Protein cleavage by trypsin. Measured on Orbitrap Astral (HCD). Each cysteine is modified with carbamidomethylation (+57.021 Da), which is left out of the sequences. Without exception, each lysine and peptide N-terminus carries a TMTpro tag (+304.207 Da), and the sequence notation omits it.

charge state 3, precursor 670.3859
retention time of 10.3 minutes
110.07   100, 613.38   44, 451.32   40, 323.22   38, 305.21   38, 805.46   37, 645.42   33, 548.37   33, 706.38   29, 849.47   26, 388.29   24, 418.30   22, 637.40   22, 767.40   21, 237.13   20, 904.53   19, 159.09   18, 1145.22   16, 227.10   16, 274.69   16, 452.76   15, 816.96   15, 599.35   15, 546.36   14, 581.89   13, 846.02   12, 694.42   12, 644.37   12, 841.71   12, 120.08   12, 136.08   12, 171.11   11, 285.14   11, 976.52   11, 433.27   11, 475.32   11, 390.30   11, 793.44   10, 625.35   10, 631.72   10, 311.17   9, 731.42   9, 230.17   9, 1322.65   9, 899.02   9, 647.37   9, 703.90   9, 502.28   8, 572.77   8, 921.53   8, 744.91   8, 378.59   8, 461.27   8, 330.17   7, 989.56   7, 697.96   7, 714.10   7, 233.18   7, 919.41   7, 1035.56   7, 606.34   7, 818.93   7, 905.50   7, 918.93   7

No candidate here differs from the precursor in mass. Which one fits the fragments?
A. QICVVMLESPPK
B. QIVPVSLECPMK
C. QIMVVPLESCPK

Candidate A, QICVVMLESPPK. Counting the matched b and y ions gives 11 for A, 4 for B and 5 for C.

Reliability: secure, 99%
Assignments:
* 274.69 = y2²⁺
* 305.21 = cleaved tag
* 323.22 = y3²⁺
* 330.17 = internal-LES
* 433.27 = b1
* 451.32 = y1
* 546.36 = b2
* 548.37 = y2
* 645.42 = y3
* 706.38 = b3
* 805.46 = b4
* 904.53 = b5
* 1035.56 = b6